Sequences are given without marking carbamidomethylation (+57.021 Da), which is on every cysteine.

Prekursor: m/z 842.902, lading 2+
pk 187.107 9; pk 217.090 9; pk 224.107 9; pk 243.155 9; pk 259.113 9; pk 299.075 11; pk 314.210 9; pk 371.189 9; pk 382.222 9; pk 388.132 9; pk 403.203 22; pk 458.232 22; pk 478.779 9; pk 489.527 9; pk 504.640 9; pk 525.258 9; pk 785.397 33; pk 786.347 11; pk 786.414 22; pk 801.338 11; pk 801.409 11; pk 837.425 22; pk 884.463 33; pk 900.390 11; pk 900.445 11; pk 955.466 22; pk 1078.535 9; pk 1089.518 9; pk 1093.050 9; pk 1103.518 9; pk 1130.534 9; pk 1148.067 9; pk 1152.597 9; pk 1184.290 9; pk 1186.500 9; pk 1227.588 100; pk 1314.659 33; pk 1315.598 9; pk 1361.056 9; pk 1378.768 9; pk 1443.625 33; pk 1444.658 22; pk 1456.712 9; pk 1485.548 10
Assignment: LQESPDMVPVGEMPR
Assignment confidence: 90%
Next best: nothing close
PTMs: none; Share of listed intensity explained: 33%; Backbone bonds with an ion: 5 of 14; Measured neutral mass: 1683.789 Da; Order not fixed by the main ion series: L1-E3, D6-M7, P9-R15
Explained peaks: 371.189 is b3; 458.232 is b4; 785.397 is y7; 801.338 is b7; 884.463 is y8; 1078.535 is b10-H2O; 1130.534 is y10; 1227.588 is y11

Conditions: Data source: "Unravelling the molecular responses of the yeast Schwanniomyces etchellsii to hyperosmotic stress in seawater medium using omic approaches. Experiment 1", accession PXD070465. Conditions of this sample: organism: Schwanniomyces etchellsii; strain: CECT 11406; material: yeast cells. Proteolysis was carried out with trypsin. Mass spectrometer: TripleTOF 6600+.